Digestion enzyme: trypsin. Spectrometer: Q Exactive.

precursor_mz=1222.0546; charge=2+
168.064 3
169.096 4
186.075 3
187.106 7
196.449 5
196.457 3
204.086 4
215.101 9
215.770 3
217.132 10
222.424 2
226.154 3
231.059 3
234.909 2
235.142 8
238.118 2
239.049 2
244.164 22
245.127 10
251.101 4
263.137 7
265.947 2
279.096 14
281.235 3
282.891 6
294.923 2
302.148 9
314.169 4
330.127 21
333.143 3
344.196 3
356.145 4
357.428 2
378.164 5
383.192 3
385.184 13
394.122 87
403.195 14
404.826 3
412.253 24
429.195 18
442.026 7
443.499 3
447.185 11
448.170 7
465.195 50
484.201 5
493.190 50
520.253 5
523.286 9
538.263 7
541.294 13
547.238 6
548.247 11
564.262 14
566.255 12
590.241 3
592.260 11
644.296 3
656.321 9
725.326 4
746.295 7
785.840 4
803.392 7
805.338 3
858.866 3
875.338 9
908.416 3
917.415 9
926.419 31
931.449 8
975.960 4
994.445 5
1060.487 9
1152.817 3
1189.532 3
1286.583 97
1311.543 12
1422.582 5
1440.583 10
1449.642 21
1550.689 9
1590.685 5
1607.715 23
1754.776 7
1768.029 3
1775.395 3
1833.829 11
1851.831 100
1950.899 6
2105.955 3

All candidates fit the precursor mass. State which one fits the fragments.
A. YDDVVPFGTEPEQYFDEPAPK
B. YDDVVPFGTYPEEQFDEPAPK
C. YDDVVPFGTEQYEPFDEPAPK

B, i.e. YDDVVPFGTYPEEQFDEPAPK. How many b and y ions match? 19 for A, 23 for B and 19 for C.

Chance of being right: 0.99
Assignments: 1851.83 = y16, 1286.58 = y11, 394.12 = b3, 493.19 = b4, 465.20 = a4, 926.42 = y16++, 412.25 = y4, 1607.72 = y14, 244.16 = y2, 330.13 = internal DDV, 1449.64 = y12, 429.20 = internal DDVV, 564.26 = a5, 279.10 = b2, 403.20 = internal PFGT, 541.29 = y5, 566.26 = internal PFGTY, 1833.83 = y16-H2O, 592.26 = b5, 217.13 = internal PF-CO, 245.13 = internal PF, 523.29 = y5-H2O, 1060.49 = y9, 302.15 = internal PFG, 215.10 = internal DV, 1550.69 = y13, 917.42 = y16-H2O++, 656.32 = y6, 931.45 = y8, 746.30 = internal PEEQFD, 187.11 = internal DV-CO, 1754.78 = y15, 803.39 = y7, 1950.90 = y17, 484.20 = internal PEEQ, 994.45 = b9, 1590.69 = y14-NH3, 251.10 = a2, 356.15 = internal PEE, 975.96 = y17++, 169.10 = internal PA, 725.33 = y12++, 314.17 = internal DVV, 1189.53 = y10, 344.20 = internal VPF, 226.15 = y2-H2O, 231.06 = internal DD